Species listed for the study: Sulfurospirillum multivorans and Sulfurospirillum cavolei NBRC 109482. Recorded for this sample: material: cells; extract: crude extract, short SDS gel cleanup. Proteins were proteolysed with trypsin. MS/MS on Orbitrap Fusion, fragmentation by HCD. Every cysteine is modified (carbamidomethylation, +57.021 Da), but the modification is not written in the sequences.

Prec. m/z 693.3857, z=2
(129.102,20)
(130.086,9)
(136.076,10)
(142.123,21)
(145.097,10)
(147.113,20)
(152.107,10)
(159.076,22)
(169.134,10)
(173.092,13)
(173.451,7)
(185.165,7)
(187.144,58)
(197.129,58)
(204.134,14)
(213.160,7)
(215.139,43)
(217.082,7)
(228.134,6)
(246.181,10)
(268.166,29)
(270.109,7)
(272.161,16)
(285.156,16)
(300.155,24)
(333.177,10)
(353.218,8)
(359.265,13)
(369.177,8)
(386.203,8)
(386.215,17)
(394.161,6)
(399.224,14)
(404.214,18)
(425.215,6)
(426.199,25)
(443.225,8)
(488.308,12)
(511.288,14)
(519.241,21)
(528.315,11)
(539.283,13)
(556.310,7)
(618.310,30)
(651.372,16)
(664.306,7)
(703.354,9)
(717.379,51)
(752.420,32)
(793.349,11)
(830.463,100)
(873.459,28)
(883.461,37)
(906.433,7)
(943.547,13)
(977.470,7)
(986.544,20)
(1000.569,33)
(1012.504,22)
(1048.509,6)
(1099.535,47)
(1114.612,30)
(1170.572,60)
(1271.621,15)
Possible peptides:
#1 TGLNGIIVVDAEGK [0.99]
Error: +0.5 ppm; Share of listed intensity explained: 41%; Bonds covered: 12 of 13; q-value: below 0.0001; Observed mass: 1384.757 Da; Residues the ladder does not order: T1-G2
Marked peaks:
(129.102,20) y1-18
(130.086,9) y1-17
(136.076,10) unassigned
(142.123,21) unassigned
(145.097,10) unassigned
(147.113,20) y1
(152.107,10) unassigned
(159.076,22) b2
(169.134,10) unassigned
(173.092,13) unassigned
(173.451,7) unassigned
(185.165,7) unassigned
(187.144,58) unassigned
(197.129,58) unassigned
(204.134,14) y2
(213.160,7) unassigned
(215.139,43) unassigned
(217.082,7) unassigned
(228.134,6) unassigned
(246.181,10) unassigned
(268.166,29) unassigned
(270.109,7) unassigned
(272.161,16) b3
(285.156,16) internal-GLN
(300.155,24) unassigned
(333.177,10) y3
(353.218,8) unassigned
(359.265,13) unassigned
(369.177,8) b4-17
(386.203,8) b4
(386.215,17) unassigned
(394.161,6) unassigned
(399.224,14) unassigned
(404.214,18) y4
(425.215,6) b5-18
(426.199,25) b5-17
(443.225,8) b5
(488.308,12) unassigned
(511.288,14) unassigned
(519.241,21) y5
(528.315,11) a6
(539.283,13) b6-17
(556.310,7) b6
(618.310,30) y6
(651.372,16) unassigned
(664.306,7) unassigned
(703.354,9) unassigned
(717.379,51) y7
(752.420,32) unassigned
(793.349,11) unassigned
(830.463,100) y8
(873.459,28) unassigned
(883.461,37) unassigned
(906.433,7) unassigned
(943.547,13) y9
(977.470,7) unassigned
(986.544,20) unassigned
(1000.569,33) y10
(1012.504,22) unassigned
(1048.509,6) unassigned
(1099.535,47) unassigned
(1114.612,30) y11
(1170.572,60) unassigned
(1271.621,15) unassigned
Looks chimeric with: LTASEMTYELVK (2+, m/z 692.86): 215.14 b2, 246.18 y2, 359.27 y3, 488.31 y4, 651.37 y5, 752.42 y6, 883.46 y7, 1012.50 y8, 1099.54 y9, 1170.57 y10, 1271.62 y11